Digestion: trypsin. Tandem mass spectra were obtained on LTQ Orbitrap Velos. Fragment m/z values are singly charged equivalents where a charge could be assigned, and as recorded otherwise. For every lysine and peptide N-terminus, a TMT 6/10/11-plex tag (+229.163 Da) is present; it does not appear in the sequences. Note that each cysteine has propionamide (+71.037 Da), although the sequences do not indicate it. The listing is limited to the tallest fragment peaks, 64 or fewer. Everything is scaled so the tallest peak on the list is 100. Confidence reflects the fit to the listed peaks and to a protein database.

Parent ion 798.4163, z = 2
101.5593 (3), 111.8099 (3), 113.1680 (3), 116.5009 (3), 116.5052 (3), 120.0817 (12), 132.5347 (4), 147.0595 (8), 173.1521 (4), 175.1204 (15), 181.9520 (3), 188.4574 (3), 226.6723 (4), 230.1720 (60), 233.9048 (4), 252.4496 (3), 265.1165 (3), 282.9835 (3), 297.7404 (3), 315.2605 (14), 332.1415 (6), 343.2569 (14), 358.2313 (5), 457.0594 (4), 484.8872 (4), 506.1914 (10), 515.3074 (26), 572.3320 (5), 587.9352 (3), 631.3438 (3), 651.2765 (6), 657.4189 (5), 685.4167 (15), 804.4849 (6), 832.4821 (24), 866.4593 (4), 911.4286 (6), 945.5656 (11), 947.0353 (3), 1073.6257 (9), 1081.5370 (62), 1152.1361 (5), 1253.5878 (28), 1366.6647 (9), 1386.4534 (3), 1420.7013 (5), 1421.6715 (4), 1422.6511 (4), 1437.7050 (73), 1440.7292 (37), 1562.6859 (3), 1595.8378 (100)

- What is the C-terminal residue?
  It is arginine (R).

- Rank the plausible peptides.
  LGDGLFLQCCR
P(correct): 0.99

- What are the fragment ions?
  1595.8378: precursor, 1081.5370: y8, 230.1720: whole tag, 1253.5878: y10, 515.3074: b3, 832.4821: b6, 685.4167: b5, 175.1204: y1, 343.2569: b1, 315.2605: a1, 120.0817: imm F, 945.5656: b7, 506.1914: y3-NH3, 1073.6257: b8, 332.1415: y2-NH3, 911.4286: y6, 804.4849: a6, 651.2765: y4, 657.4189: a5, 572.3320: b4

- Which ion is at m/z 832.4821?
  That peak, m/z 832.4821, is b6: the first 6 residues (LGDGLF), charge 1+.

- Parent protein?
  Isocitrate dehydrogenase [NAD] subunit gamma 1, mitochondrial (Idh3g, P70404), residues 227 to 237.

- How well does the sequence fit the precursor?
  Error +1.1 ppm vs. calculated m/z 798.4154.